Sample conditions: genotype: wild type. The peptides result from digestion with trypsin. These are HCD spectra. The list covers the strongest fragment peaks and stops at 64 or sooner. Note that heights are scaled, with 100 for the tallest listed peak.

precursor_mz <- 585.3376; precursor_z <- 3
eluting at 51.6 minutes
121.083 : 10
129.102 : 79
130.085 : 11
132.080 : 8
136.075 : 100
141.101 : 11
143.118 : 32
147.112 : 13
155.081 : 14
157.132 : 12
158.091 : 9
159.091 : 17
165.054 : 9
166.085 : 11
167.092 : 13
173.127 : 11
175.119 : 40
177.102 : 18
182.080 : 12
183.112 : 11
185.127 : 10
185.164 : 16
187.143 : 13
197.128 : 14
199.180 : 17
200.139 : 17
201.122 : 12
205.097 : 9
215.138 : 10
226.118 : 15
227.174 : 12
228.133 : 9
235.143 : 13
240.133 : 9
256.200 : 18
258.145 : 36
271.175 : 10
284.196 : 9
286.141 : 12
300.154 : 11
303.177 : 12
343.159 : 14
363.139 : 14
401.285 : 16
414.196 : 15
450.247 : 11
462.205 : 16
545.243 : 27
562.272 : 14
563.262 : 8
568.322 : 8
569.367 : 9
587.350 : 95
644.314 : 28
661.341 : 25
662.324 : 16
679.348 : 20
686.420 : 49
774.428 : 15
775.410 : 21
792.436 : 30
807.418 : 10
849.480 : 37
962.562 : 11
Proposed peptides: {"QH[Carbamidomethyl]GVTVILYVGEILR": "55%", "[Carbamidomethyl]-QHGVTVILYVGEILR": "15%"}
Too few site-determining ions to place the modification firmly.
Neutral mass: 1752.991 Da
Annotation (best match):
ion	m/z
imm. Y	136.075
y1-NH3	158.091
internal VT-CO	173.127
y1	175.119
internal VT-H2O	183.112
internal IL-CO	199.180
internal VT	201.122
internal IL	227.174
internal GVT-H2O	240.133
internal GVT	258.145
y2-NH3	271.175
internal VGE	286.141
internal GEI	300.154
b3-NH3	363.139
y3	401.285
b4-NH3	462.205
b5-H2O	562.272
b5-NH3	563.262
y5	587.350
b6-H2O	661.341
b6-NH3	662.324
b6	679.348
y6	686.420
b7-H2O	774.428
b7-NH3	775.410
b7	792.436
y7	849.480
y8	962.562